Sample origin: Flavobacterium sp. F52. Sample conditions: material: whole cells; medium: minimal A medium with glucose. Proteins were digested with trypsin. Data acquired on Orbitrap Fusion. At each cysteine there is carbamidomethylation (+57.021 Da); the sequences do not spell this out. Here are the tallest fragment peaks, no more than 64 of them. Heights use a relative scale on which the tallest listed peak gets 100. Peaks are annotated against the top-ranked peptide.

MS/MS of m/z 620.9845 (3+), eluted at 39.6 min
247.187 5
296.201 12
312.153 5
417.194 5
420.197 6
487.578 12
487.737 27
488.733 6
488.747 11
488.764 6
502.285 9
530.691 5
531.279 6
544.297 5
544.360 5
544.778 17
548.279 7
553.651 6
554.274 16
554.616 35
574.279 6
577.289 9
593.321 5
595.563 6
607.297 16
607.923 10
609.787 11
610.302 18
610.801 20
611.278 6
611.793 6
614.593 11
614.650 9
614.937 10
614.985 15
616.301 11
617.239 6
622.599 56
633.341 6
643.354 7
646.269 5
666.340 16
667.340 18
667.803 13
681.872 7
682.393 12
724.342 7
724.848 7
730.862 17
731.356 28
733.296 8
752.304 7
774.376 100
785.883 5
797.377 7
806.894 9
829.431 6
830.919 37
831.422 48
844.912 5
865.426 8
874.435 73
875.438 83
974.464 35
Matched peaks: 974.464 -> y9, 487.737 -> y9^2, 666.340 -> y12^2, 730.862 -> y13^2, 774.376 -> y14^2, 830.919 -> y15^2, 874.435 -> y16^2, 865.426 -> y16-H2O^2, 614.985 -> precursor-H2O^3, 417.194 -> internal-SISE, 831.422 -> y15^2 iso1
Shortlist:
1) ISISELMLPSHTNFSGK: almost certain, 99%
Mods: none | Formula: C82H133N21O26S | Explained intensity: 38% | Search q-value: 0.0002 | Precursor neutral mass: 1859.932 Da